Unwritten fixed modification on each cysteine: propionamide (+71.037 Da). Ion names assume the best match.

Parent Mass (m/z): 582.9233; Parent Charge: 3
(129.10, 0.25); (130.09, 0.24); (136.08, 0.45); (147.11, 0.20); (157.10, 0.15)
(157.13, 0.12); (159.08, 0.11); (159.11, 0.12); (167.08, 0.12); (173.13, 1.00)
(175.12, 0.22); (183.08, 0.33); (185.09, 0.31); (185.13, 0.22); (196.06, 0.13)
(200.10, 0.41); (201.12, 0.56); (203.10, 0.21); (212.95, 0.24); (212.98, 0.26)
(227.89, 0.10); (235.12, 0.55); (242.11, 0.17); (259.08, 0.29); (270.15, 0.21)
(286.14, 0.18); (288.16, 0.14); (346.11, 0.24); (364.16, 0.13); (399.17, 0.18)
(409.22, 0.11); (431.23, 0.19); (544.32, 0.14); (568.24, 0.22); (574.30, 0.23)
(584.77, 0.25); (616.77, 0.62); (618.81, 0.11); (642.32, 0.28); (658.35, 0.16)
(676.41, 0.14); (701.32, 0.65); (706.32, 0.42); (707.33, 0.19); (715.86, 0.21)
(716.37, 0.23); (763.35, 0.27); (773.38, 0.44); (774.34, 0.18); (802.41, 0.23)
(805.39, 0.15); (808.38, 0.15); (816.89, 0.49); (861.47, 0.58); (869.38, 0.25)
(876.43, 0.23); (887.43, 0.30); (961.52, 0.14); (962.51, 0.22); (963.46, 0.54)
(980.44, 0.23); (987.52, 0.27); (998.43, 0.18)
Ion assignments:
175.12,y1
706.32,y6
869.38,y7
998.43,y8
568.24,y9++
616.77,y10++
774.34,y12++
200.10,b2
642.32,y6-CH4SO
805.39,y7-CH4SO
584.77,y10-CH4SO++
183.08,b2-NH3
136.08,immonium Y
Interpretation: AQWEPHEYPASM[Oxidation]ER
Match probability: 0.99
Mods: oxidation on M12 | Molecular formula: C76H107N21O25S | Cleavages seen: 7 of 13 | Protein: WD repeat-containing protein 81 (WDR81, A0A3S5ZPK5) | Location: 468-481 | Species: Bos taurus | Order not shown by the fragments: A1-Q2, W3-E4, P9-E13
Probably mixed in: LSDDNTIGKEEIQQR [z=3] - b2 201.12, y3 431.23, y4 544.32, y6 802.41, y8 987.52

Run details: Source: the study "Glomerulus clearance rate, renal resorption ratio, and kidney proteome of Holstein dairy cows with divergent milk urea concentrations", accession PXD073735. The sample comes from Bos taurus. Sample conditions: strain: German Holstein; material: kidney cortex and medulla; medium: total mixed ration, 15% crude protein. Digestion of the proteins employed trypsin. The instrument used was Q Exactive HF.